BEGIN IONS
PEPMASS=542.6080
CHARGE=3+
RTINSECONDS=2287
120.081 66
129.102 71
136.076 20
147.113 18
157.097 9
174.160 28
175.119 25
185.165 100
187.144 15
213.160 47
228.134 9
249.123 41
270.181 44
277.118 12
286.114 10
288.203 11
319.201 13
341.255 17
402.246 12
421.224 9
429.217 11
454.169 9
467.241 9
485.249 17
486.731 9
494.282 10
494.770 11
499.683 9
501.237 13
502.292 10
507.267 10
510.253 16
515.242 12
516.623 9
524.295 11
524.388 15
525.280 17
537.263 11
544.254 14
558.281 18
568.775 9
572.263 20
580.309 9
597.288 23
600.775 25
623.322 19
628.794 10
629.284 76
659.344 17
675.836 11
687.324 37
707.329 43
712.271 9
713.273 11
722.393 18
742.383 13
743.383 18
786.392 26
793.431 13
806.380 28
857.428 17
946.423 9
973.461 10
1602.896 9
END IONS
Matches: {"VIGVGGGGGN(deam)AVEHM(ox)VR": "99%"}
Mods: deamidation on N10 and oxidation on M15
Monoisotopic mass: 1624.7991 Da
Backbone bonds with an ion: 13 of 16
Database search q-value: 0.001
Peak assignments:
175.119,y1
421.224,y3
558.281,y4
687.324,y5
786.392,y6
857.428,y7
429.217,y7(2+)
486.731,y8(2+)
515.242,y9(2+)
572.263,y11(2+)
600.775,y12(2+)
629.284,y13(2+)
707.329,y15(2+)
213.160,b2
270.181,b3
494.282,y4-CH4SO
623.322,y5-CH4SO
722.393,y6-CH4SO
793.431,y7-CH4SO
568.775,y12-CH4SO(2+)
597.288,y13-CH4SO(2+)
185.165,a2

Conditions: Enzyme: trypsin. Measurements were performed with Q Exactive HF as the instrument.